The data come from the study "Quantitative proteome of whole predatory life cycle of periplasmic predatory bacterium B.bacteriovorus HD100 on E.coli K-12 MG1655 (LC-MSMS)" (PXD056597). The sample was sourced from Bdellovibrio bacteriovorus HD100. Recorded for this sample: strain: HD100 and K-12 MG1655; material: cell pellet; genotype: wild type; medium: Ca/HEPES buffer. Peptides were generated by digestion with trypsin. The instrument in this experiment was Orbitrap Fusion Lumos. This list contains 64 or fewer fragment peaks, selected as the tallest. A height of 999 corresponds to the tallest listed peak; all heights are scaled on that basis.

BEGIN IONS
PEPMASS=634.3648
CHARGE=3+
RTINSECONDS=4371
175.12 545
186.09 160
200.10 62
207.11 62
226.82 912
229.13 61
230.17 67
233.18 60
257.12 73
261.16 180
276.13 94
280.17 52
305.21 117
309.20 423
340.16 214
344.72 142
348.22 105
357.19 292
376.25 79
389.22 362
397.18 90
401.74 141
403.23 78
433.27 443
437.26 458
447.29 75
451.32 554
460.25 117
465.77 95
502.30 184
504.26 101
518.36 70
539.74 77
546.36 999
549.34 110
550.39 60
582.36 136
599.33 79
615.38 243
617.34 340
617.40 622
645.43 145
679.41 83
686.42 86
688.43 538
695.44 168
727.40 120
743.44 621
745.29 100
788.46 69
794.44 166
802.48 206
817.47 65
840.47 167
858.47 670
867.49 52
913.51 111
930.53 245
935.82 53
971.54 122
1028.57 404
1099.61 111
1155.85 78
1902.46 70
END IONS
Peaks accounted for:
175.12 y(1) +R
403.23 y(3) +LD
502.30 y(4) +V
615.38 y(5) +I
686.42 y(6) +A
743.44 y(7) +G
858.47 y(8) +D
971.54 y(9) +L
1028.57 y(10) +G
1099.61 y(11) +A
433.27 b(1) +(+304.21)-Q
546.36 b(2) +I
617.40 b(3) +A
688.43 b(4) +A
802.48 b(5) +N
930.53 b(7) +AG
913.51 b(7)-NH3
518.36 a(2)
186.09 internal AN
257.12 internal AAN
305.21 cleaved tag
Proposed peptides:
1) (+304.21)-QIAANAGLDGAIVLDR [99%]
PTMs: a TMTpro tag on the N-terminus
Theoretical neutral mass: 1900.0703 Da
Precursor error: +1.2 ppm
Intensity explained: 49%
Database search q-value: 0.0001
Organism: Bdellovibrio bacteriovorus
Precursor neutral mass: 1900.073 Da
Order not shown by the fragments: L14-D15